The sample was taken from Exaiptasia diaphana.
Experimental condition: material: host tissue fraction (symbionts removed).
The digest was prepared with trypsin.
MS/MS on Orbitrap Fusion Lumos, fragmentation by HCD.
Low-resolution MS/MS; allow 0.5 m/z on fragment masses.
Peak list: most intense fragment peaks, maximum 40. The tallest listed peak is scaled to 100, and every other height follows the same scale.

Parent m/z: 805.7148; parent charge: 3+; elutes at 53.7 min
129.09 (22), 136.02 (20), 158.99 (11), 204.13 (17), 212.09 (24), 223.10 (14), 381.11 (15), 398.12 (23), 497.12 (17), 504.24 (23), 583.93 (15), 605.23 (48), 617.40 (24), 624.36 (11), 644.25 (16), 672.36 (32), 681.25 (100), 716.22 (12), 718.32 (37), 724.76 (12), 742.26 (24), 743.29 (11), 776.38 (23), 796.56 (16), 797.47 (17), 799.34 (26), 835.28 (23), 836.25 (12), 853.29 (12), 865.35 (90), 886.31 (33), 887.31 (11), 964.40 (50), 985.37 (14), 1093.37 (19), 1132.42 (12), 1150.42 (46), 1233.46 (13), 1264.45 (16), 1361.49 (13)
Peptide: EGQH[+57.0215]VTGSPFSVM[+15.9949]VSGPGPADASK [very weak]; or E[+57.0215]GQHVTGSPFSVM[+15.9949]VSGPGPADASK [very weak]
Precursor neutral mass: 2414.123 Da
Matched peaks, assuming the first: 681.25 (a6), 886.31 (y10), 799.34 (y9), 742.26 (y8), 835.28 (b8-H2O), 129.09 (y1-H2O), 985.37 (y11), 724.76 (y15-NH3 2+ or y15-H2O 2+), 836.25 (b8-H2O 13C), 716.22 (b13 2+), 853.29 (b8), 1132.42 (y12), 158.99 (a2), 887.31 (y10 13C), 743.29 (y8 13C)